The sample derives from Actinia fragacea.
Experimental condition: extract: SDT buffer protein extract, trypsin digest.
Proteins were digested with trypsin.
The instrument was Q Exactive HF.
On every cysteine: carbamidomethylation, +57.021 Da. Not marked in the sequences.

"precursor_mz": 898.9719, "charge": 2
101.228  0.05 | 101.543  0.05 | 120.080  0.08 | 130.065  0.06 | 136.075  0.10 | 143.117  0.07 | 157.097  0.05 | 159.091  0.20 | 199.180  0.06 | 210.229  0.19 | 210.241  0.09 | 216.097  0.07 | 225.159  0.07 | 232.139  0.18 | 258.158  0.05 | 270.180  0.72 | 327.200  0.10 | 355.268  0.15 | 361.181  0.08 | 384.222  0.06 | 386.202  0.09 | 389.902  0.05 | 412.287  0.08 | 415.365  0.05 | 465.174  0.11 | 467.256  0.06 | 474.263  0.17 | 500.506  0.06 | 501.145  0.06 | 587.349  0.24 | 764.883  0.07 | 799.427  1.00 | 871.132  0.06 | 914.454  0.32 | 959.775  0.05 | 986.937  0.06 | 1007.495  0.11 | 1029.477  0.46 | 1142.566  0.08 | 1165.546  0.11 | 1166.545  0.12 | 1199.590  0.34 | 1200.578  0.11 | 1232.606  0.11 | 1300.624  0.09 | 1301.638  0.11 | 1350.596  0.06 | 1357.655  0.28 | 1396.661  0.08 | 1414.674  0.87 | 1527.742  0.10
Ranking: {"VGIIGGTGIDDPDILEGR": 0.99}
Mass error: -1.3 ppm; Matched intensity: 64%; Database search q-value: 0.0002; Protein: S-methyl-5'-thioadenosine phosphorylase (LOC116299159, A0A6P8I522); Location: 8-25; Measured neutral mass: 1795.929 Da; Stretches of unproven order: V1-G2, P12-D13, G17-R18
Assignments: 157.097 [b2]; 216.097 [int GGT]; 232.139 [y2]; 270.180 [b3]; 361.181 [y3]; 474.263 [y4]; 587.349 [y5]; 799.427 [y7]; 914.454 [y8]; 1029.477 [y9]; 1142.566 [y10]; 1199.590 [y11]; 1300.624 [y12]; 1357.655 [y13]; 1396.661 [y14-H2O]; 1414.674 [y14]; 1527.742 [y15]